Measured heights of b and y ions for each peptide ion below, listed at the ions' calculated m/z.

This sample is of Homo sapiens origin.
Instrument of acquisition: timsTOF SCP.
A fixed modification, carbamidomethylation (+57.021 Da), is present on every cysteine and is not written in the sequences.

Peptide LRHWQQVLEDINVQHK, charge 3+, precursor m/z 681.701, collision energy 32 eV
425.228	728	b6++
474.762	999	b7++
491.751	960	y8++
595.825	403	b9++
625.342	333	y5
721.389	720	b5
853.453	465	y7
1322.706	70	y11

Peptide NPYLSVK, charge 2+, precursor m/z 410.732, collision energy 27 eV
246.181	818	y2
333.213	689	y3
375.166	784	b3
446.297	999	y4
488.250	672	b4
609.361	758	y5
706.413	775	y6

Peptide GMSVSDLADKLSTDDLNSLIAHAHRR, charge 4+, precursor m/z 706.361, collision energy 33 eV
276.101	615	b3
331.220	489	y2
375.170	866	b4
462.202	594	b5
502.740	726	b10++
530.810	999	y9++
577.229	831	b6
587.831	943	y10++
644.373	915	y11++
676.375	685	y5
690.313	314	b7
701.887	797	y12++
759.400	859	y13++
809.924	489	y14++
853.440	755	y15++
876.377	398	b9
909.982	538	y16++
974.030	671	y17++
1004.472	307	b10
1031.543	761	y18++
1067.062	468	y19++
1117.556	77	b11
1224.633	224	y22++

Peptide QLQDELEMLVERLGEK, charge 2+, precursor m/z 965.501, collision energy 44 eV
446.261	999	y4
485.235	361	b4
602.362	607	y5
614.278	684	b5
727.362	77	b6
731.405	284	y6
830.473	353	y7
856.405	546	b7
943.557	423	y8

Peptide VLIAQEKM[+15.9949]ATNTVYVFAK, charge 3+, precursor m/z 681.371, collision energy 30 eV
326.244	504	b3
551.302	768	b10++
694.866	973	y12++
858.935	658	y15++
915.477	999	y16++
1101.597	452	b10
1316.688	341	b12

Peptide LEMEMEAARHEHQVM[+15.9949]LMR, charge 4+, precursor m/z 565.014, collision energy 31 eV
243.134	999	b2
397.207	340	y6++
419.243	599	y3
465.736	588	y7++
530.257	614	y8++
566.279	396	y4
665.347	335	y5
712.356	502	y11++
747.874	477	y12++
793.406	325	y6
812.396	451	y13++
877.916	477	y14++
930.465	101	y7
942.437	254	y15++
976.445	137	b16++
1072.479	243	y17++